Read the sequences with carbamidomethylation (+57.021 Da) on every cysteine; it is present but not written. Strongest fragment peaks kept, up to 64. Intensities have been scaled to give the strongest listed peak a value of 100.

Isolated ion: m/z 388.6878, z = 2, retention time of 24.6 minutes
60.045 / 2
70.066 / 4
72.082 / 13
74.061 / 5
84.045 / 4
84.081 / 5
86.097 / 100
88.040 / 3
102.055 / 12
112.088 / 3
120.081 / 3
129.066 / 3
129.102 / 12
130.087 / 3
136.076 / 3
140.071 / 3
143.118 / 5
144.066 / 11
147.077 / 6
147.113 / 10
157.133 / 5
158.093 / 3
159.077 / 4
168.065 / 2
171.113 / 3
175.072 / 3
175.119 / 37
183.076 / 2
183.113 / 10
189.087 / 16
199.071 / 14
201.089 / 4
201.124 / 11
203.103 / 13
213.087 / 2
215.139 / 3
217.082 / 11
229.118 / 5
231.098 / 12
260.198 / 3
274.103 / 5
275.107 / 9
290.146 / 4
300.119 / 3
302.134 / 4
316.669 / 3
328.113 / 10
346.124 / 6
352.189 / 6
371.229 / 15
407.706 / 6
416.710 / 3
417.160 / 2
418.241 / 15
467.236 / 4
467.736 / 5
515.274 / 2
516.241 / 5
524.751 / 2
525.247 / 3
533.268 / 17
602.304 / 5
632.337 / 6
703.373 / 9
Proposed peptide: SSSGPWR, 90%
Modifications: none
Calculated monoisotopic mass: 775.3613 Da
Precursor mass error: -0.3 ppm
Explained intensity: 13%
Bonds covered: 3 of 6
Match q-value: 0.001
Source protein: Uncharacterized protein (Esi_0045_0043, D7G1G9)
Position in protein: 59-65
Measured neutral mass: 775.361 Da
Ion assignments: 60.045 is a1, 70.066 is imm P, 112.088 is imm R-NH3, 147.077 is a2, 158.093 is y1-NH3, 175.072 is b2, 175.119 is y1, 515.274 is y4, 602.304 is y5
Likely also present: LDTEAVDKDR, charge 3, m/z 387.86; its peaks: 229.118 is b2, 290.146 is y2, 418.241 is y3, 533.268 is y4, 632.337 is y5, 703.373 is y6

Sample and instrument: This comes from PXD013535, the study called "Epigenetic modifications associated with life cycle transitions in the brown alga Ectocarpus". The analysed material came from Ectocarpus siliculosus. Conditions of this sample: strain: Ec32; material: histones from isolated nuclei; extract: acid-extracted histones, SDS-PAGE gel band, protease digest. The digestion used trypsin. Fragmentation: HCD; instrument: Q Exactive HF-X.